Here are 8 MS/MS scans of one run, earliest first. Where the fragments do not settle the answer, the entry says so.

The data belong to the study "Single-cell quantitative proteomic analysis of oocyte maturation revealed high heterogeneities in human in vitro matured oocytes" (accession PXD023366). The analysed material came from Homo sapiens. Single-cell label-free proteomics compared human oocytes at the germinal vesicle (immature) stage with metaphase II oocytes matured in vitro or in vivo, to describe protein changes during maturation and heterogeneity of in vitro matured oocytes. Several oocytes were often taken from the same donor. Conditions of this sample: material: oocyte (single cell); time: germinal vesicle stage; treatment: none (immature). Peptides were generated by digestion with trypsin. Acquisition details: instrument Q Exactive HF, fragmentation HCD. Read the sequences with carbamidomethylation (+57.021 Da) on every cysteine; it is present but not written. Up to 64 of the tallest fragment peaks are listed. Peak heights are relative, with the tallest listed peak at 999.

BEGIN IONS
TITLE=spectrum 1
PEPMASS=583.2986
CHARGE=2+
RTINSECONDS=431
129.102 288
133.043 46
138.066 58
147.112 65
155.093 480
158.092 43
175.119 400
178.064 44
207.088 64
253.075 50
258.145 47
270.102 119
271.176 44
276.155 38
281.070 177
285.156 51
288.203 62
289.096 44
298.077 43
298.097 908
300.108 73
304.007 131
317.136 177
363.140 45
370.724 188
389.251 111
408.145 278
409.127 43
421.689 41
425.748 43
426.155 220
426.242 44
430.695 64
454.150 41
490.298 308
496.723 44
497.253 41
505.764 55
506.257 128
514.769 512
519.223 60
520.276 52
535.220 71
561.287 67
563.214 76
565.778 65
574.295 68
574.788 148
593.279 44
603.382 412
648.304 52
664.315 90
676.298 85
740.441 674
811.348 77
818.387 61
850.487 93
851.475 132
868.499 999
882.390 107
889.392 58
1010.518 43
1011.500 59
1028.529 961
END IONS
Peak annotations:
175.119 y1+ +R
288.203 y2+ +L
389.251 y3+ +T
490.298 y4+ +T
603.382 y5+ +L
740.441 y6+ +H
370.724 y6++
868.499 y7+ +Q
1028.529 y8+ +C
514.769 y8++
298.097 b2+ +HC
426.155 b3+ +Q
563.214 b4+ +H
676.298 b5+ +L
158.092 y1-NH3+
271.176 y2-NH3+
850.487 y7-H2O+
851.475 y7-NH3+
425.748 y7-H2O++
426.242 y7-NH3++
1010.518 y8-H2O+
1011.500 y8-NH3+
505.764 y8-H2O++
506.257 y8-NH3++
408.145 b3-H2O+
409.127 b3-NH3+
430.695 b7-H2O++
270.102 a2+
535.220 a4+
648.304 a5+
574.295 p-H2O++
574.788 p-NH3++
289.096 int(CQ)
133.043 imm. C(cam)
Top candidate: HCQHLTTLR
Assignment confidence: 99%
Molecular formula: C48H80N18O14S | Matched intensity: 74% | Protein: NACHT, LRR and PYD domains-containing protein 9 (NLRP9, Q7RTR0) | Position in protein: 587-595 | Measured neutral mass: 1164.583 Da | Stretches of unproven order: none
Probably co-isolated: VGQAM(ox)ASTEEK, charge 2, m/z 583.77; its peaks: y1+ 147.112, y2+ 276.155, b3+ 285.156, y5+ 593.279, y6+ 664.315, y7+ 811.348, y8+ 882.390

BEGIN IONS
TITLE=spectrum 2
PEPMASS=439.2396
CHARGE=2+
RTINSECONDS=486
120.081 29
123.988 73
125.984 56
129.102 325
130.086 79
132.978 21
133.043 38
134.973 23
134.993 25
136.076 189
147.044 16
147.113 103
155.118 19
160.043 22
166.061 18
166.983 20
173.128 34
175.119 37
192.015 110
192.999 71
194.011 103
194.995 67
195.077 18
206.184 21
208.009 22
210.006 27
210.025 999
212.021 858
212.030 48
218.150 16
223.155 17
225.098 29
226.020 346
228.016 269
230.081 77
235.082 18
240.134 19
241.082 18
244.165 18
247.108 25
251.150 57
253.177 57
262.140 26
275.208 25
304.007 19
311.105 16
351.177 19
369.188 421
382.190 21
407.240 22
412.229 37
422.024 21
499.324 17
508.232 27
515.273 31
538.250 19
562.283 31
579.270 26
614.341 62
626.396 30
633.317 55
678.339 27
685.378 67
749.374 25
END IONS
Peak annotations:
175.119 y1+ +R
508.232 y3+ +WM(ox)
579.270 y4+ +A
678.339 y5+ +V
749.374 y6+ +A
515.273 y4-CH4SO+
614.341 y5-CH4SO+
685.378 y6-CH4SO+
407.240 p-CH4SO++
Top candidate: KAVAWM(ox)R
Assignment confidence: 90%
Molecular formula: C39H64N12O9S | Matched intensity: 6% | Protein: von Willebrand factor A domain-containing protein 5A (VWA5A, O00534) | Position in protein: 751-757 | Measured neutral mass: 876.465 Da | Stretches of unproven order: W5-M6

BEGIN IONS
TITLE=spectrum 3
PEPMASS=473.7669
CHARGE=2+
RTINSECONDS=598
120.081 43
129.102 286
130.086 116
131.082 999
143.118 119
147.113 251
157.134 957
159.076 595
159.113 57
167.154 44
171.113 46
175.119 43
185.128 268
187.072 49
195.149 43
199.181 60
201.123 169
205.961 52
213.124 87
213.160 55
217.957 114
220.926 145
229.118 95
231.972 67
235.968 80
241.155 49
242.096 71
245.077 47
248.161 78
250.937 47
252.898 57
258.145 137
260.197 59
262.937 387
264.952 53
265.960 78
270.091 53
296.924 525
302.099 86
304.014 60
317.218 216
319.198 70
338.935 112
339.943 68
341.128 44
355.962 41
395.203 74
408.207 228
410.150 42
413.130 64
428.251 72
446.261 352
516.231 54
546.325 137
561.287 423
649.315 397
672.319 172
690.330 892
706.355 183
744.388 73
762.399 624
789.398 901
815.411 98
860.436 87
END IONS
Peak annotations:
147.113 y1+ +K
248.161 y2+ +T
319.198 y3+ +A
649.315 y6+ +SNE
762.399 y7+ +L
185.128 b2+ +AI
129.102 y1-H2O+
130.086 y1-NH3+
744.388 y7-H2O+
157.134 a2+
428.251 int(ILSN)
Top candidate: AILSNEATK
Assignment confidence: 99%
Molecular formula: C40H71N11O15 | Matched intensity: 26% | Protein: Ubiquitin-like modifier-activating enzyme 6 (UBA6, A0AVT1) | Position in protein: 831-839 | Measured neutral mass: 945.519 Da | Stretches of unproven order: A1-I2, S4-E6

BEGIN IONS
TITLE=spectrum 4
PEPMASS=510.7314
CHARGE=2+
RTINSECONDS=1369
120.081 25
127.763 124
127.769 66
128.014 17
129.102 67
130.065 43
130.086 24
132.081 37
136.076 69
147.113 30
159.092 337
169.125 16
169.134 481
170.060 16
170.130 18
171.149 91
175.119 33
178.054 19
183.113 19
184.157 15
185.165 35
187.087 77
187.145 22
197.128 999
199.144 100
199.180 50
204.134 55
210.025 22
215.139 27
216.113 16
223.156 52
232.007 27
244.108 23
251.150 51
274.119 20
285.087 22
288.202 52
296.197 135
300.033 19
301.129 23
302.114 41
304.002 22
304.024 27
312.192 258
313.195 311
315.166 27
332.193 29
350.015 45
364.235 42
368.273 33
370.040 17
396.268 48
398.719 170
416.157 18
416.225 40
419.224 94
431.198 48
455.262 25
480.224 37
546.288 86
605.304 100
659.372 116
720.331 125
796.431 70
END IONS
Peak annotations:
147.113 y1+ +K
204.134 y2+ +G
332.193 y3+ +Q
419.224 y4+ +S
605.304 y5+ +W
720.331 y6+ +D
301.129 b3+ +GGW
416.157 b4+ +D
129.102 y1-H2O+
130.086 y1-NH3+
315.166 y3-NH3+
159.092 imm. W
Top candidate: GGWDWSQGK
Assignment confidence: 99%
Molecular formula: C46H61N13O14 | Matched intensity: 18% | Protein: Sperm-egg fusion protein Juno (IZUMO1R, A6ND01) | Position in protein: 155-163 | Measured neutral mass: 1019.448 Da | Stretches of unproven order: G1-W3

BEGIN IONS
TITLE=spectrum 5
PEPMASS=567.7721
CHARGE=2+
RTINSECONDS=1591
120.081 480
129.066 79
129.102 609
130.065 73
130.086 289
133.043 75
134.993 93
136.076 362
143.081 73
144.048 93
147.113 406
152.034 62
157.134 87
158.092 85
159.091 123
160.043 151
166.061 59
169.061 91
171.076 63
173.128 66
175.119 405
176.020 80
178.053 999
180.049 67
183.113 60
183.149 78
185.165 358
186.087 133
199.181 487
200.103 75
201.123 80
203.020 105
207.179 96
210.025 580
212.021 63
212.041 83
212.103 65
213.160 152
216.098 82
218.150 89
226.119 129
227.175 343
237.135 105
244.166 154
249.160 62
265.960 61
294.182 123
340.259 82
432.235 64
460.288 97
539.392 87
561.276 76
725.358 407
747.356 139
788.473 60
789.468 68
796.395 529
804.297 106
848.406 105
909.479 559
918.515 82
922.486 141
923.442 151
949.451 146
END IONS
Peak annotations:
175.119 y1+ +R
432.235 y3+ +WA
561.276 y4+ +E
747.356 y5+ +W
848.406 y6+ +T
949.451 y7+ +T
186.087 b2+ +GQ
169.061 b2-NH3+
158.092 a2+
159.091 imm. W
Top candidate: GQTTWEWAR
Assignment confidence: 90%
Molecular formula: C51H71N15O15 | Matched intensity: 12% | Protein: Probable palmitoyltransferase ZDHHC24 (ZDHHC24, Q6UX98) | Position in protein: 224-232 | Measured neutral mass: 1133.530 Da | Stretches of unproven order: G1-Q2, W7-A8
Probably co-isolated: LIIAGTSAYAR, charge 2, m/z 568.33; its peaks: b2+ 227.175, b3+ 340.259, y7+ 725.358, y8+ 796.395, y9+ 909.479

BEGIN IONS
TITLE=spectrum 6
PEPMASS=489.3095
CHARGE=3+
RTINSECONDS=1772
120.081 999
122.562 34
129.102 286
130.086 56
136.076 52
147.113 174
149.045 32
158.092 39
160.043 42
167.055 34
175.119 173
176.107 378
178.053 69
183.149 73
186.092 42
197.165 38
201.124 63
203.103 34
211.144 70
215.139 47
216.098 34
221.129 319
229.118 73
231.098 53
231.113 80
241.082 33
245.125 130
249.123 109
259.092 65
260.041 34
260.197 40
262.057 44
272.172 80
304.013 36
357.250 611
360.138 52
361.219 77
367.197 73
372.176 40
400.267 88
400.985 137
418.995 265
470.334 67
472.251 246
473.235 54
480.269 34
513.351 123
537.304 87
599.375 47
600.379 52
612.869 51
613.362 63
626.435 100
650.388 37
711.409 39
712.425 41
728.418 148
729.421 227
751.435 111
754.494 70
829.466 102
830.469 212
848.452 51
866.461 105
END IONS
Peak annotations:
175.119 y1+ +R
272.172 y2+ +P
400.267 y3+ +K
513.351 y4+ +L
626.435 y5+ +L
754.494 y6+ +Q
612.869 y10++
712.425 b6+
158.092 y1-NH3+
Top candidate: KLLEEVQLLKPR
Assignment confidence: 90%
Molecular formula: C67H120N18O18 | Matched intensity: 10% | Protein: NACHT, LRR and PYD domains-containing protein 5 (NLRP5, P59047) | Position in protein: 1169-1180 | Measured neutral mass: 1464.907 Da | Stretches of unproven order: K1-L2, L3-V6
Probably co-isolated: FTEEIPLK, charge 2, m/z 488.77; its peaks: y1+ 147.113, b2+ 249.123, y2+ 260.197, y3+ 357.250, y4+ 470.334, y5+ 599.375, y6+ 728.418, y7+ 829.466

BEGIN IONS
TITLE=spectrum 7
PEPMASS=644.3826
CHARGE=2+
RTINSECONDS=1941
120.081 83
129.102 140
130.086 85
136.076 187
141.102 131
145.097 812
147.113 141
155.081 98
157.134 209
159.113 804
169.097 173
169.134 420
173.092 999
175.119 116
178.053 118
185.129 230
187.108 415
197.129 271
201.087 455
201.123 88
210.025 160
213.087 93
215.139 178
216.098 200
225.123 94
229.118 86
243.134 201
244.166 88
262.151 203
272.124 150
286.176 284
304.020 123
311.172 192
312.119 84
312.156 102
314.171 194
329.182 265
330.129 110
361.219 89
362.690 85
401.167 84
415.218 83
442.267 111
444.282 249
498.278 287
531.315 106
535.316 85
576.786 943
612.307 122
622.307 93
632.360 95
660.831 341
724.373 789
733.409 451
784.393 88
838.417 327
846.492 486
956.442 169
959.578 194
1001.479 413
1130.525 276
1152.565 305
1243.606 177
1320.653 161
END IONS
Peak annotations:
147.113 y1+ +K
444.282 y4+ +PSL
531.315 y5+ +S
632.360 y6+ +T
733.409 y7+ +T
846.492 y8+ +L
959.578 y9+ +I
201.123 b2+ +IS
329.182 b3+ +Q
442.267 b4+ +I
129.102 y1-H2O+
130.086 y1-NH3+
535.316 y10-H2O++
311.172 b3-H2O+
312.156 b3-NH3+
Top candidate: ISQILTTSPSLK
Assignment confidence: 99%
Molecular formula: C57H102N14O19 | Matched intensity: 18% | Protein: NACHT, LRR and PYD domains-containing protein 5 (NLRP5, P59047) | Position in protein: 886-897 | Measured neutral mass: 1286.751 Da | Stretches of unproven order: I1-S2, P9-L11

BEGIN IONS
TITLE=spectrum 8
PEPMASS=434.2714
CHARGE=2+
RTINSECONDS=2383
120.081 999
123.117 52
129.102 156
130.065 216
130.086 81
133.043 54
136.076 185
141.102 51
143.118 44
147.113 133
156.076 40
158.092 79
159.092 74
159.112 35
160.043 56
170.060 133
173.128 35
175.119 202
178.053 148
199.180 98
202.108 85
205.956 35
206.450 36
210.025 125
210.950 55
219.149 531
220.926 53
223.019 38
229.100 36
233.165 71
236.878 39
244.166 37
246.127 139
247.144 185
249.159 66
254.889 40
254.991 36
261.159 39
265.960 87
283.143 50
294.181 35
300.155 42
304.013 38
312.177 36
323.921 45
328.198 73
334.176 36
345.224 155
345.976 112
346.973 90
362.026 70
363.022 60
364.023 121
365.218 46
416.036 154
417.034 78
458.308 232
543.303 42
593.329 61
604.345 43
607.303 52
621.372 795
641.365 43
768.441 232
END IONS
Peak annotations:
147.113 y1+ +K
641.365 y5+
129.102 y1-H2O+
130.086 y1-NH3+
199.180 a2+
120.081 imm. F
136.076 imm. Y
Top candidate: ILFIYAK
Assignment confidence: 80%
Measured neutral mass: 866.528 Da
Probably co-isolated: VFYIGLR, charge 2, m/z 434.26; its peaks: y1+ 175.119, b2+ 247.144, y3+ 345.224, y4+ 458.308, y5+ 621.372, y6+ 768.441